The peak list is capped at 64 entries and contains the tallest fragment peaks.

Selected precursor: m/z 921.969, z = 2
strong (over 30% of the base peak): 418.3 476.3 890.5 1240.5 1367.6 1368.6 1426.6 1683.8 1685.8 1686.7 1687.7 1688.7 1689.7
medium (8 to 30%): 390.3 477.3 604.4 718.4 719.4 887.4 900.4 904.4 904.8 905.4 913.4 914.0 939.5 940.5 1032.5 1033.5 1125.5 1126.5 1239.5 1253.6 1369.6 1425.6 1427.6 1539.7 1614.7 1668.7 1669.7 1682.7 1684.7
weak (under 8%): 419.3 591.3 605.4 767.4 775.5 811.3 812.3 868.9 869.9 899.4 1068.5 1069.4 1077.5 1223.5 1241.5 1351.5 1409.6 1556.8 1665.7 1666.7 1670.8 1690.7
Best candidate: [+304.2071]-LWNGEQGYDSTLR
Chance of being right: 99%
Mods: a TMTpro tag on the N-terminus
Molecular formula: C75[13C]7H124N20[15N]2O26
Monoisotopic mass: 1841.9233 Da
Share of listed intensity explained: 24%
Cleavages seen: 9 of 12
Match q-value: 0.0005
From protein: Oxidoreductase of aldo/keto reductase family, subgroup 1 (KY5_6893c, A0A291QJL5)
Protein positions: 77-89
Precursor neutral mass: 1841.923 Da
Residues the ladder does not order: G7-Y8, S10-L12
Labelled peaks: 390.3: a1, 418.3: b1, 419.3: b1 isotope, 476.3: y4, 477.3: y4 isotope, 591.3: y5, 604.4: b2, 718.4: b3, 775.5: b4, 811.3: y7, 887.4: b5-NH3, 904.4: b5, 939.5: y8, 1032.5: b6, 1068.5: y9, 1125.5: y10, 1239.5: y11, 1367.6: b9, 1425.6: y12, 1668.7: b12

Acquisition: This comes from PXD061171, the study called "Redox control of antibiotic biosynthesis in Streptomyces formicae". The sample comes from Streptomyces formicae. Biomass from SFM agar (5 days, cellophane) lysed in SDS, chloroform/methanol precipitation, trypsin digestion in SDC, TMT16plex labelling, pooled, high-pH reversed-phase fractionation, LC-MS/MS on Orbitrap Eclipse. Sample conditions: material: whole-cell biomass; medium: SFM agar; time: 5 days growth. Enzyme: trypsin. Note that the data were acquired on Orbitrap Eclipse with CID fragmentation. MS2 resolution: low (0.5 m/z tolerance).